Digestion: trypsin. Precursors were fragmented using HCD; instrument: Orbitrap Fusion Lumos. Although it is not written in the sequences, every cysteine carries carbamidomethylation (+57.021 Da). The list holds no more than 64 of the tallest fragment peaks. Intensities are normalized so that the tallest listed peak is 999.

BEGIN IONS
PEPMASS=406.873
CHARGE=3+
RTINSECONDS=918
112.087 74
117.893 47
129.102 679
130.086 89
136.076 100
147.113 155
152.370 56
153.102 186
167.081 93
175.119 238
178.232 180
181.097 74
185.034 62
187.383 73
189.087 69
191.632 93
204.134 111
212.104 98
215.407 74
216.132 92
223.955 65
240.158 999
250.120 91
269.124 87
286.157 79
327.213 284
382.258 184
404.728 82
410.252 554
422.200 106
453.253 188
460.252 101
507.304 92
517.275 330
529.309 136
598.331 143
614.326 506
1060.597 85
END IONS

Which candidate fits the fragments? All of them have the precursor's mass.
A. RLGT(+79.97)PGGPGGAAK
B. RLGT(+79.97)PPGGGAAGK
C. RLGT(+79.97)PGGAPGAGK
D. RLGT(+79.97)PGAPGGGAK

Choice B, RLGT(+79.97)PPGGGAAGK.

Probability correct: 99%
Interpreted peaks: imm(R-NH3) (112.087), y1-H2O (129.102), y1-NH3 (130.086), y1 (147.113), y2 (204.134), PGG internal (212.104), PGGG internal (269.124), b3 (327.213), b4-H3PO4 (410.252), y6 (460.252), b5-H3PO4 (507.304), y7 (517.275), y8 (614.326)